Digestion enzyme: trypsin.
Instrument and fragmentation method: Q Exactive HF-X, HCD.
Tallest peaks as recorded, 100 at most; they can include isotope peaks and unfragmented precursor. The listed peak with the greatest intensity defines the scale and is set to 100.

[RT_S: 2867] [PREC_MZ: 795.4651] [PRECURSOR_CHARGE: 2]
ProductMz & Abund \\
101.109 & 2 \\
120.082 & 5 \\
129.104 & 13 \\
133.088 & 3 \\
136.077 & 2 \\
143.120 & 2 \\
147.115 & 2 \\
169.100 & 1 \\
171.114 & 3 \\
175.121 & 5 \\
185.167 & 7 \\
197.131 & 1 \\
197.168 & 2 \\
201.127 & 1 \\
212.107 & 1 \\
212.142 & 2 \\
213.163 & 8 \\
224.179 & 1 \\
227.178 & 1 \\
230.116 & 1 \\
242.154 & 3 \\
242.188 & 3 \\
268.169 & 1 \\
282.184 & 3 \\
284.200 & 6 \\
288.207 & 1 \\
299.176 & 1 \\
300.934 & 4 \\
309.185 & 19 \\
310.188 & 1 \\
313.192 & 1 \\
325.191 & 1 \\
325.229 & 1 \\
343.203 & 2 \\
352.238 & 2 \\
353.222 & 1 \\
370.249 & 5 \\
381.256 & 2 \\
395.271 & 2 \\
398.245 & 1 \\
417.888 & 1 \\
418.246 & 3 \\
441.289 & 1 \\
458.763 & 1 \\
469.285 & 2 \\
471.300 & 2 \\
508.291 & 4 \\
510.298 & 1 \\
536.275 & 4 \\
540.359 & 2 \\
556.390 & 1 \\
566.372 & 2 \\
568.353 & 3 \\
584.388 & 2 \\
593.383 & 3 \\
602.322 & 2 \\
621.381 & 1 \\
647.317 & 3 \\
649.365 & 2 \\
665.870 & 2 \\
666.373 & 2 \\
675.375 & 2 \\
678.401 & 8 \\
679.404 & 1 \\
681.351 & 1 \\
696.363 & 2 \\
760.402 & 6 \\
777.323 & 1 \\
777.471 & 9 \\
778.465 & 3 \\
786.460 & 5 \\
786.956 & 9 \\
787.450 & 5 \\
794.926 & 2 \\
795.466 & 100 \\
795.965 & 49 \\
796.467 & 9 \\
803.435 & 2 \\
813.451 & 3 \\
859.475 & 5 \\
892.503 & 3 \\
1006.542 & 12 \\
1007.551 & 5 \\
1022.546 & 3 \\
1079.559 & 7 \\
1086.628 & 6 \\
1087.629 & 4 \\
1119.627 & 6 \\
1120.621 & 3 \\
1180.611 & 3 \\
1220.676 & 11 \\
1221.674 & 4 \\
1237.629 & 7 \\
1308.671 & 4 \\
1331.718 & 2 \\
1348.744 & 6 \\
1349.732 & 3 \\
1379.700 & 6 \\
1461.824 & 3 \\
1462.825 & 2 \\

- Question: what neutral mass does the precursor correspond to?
  1588.916 Da, found by subtracting 1.00728 from the m/z and multiplying the difference by 2.

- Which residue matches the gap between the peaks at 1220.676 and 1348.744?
  The gap equals 128.068 and corresponds to glutamine (Q), which has a residue mass of 128.059.

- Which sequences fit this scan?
  1) KLQTINDVGLGYIR (confidence 99%)

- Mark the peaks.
  101.11	a1
136.08	imm(Y)
175.12	y1
224.18	b2-H2O
242.19	b2
288.21	y2
325.19	internal LQT-H2O
343.20	internal LQT
352.24	b3-H2O
353.22	b3-NH3
370.25	b3
471.30	b4
508.29	y4
556.39	a5
566.37	b5-H2O
584.39	b5
602.32	y11-NH3++
621.38	y5
665.87	y12-H2O++
666.37	y12-H2O++ isotope
678.40	y6
679.40	y6 isotope
777.47	y7
786.46	parent-H2O++
786.96	parent-NH3++
795.47	parent++
795.97	parent++ isotope
796.47	parent++ 2nd isotope
813.45	b7
892.50	y8
1006.54	y9
1007.55	y9 isotope
1119.63	y10
1120.62	y10 isotope
1220.68	y11
1221.67	y11 isotope
1331.72	y12-NH3
1348.74	y12
1461.82	y13
1462.83	y13 isotope
Another precursor seems to contribute: IVAAGTGYVLNDGSVR, 2+, precursor 796.44. Ions: b2 213.16, b3 284.20, y4 418.25, y6 647.32, y7 760.40, y8 859.48, y10 1079.56, y11 1180.61, y12 1237.63, y13 1308.67, y14 1379.70